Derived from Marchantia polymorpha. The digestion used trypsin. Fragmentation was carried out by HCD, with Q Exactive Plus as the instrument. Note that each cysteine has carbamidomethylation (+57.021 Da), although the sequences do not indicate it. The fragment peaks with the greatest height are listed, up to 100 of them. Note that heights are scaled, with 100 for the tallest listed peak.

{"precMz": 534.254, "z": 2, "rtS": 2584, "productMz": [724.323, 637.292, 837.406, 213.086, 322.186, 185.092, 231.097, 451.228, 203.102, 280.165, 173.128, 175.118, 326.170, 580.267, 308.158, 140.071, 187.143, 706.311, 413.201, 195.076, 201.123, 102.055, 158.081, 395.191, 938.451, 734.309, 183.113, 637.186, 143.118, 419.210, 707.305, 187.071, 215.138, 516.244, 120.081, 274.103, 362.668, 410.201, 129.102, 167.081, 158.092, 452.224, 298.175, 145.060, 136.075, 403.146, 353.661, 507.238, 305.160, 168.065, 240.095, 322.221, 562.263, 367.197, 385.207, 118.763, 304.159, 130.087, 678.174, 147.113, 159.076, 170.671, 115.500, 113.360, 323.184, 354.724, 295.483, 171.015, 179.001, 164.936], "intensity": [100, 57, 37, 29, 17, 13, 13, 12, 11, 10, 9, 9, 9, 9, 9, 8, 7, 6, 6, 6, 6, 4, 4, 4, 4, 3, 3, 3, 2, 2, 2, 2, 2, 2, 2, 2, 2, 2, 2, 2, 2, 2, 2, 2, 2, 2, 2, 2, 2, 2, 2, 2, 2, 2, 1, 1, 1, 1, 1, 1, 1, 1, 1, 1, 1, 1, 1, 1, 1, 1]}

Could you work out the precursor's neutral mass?
Using (m/z − 1.00728) × 2, the mass is 1066.493 Da.

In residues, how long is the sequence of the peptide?
Residues: 9.

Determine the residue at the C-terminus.
The residue is arginine (R).

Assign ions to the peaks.
y1+	175.12
y2+	322.19
y3+	451.23
y4+	580.27
y5+	637.29
y6+	724.32
y6++	362.67
y7+	837.41
y7++	419.21
y8+	938.45
b2+	231.10
y1-NH3+	158.09
y2-NH3+	305.16
y4-H2O+	562.26
y6-H2O+	706.31
y6-NH3+	707.31
y6-H2O++	353.66
y7-H2O++	410.20
b2-H2O+	213.09
b3-H2O+	326.17
b4-H2O+	413.20
a1+	102.06
a2+	203.10
internal SG	145.06
internal GE-CO	159.08
internal LS-CO	173.13
internal LS-H2O	183.11
internal GE	187.07
internal TL-CO	187.14
internal LS	201.12
internal TL	215.14
internal SGE	274.10
internal SGEE	403.15
Imm-F	120.08

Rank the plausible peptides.
- ETLSGEEFR [high, 99%]

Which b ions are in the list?
b2.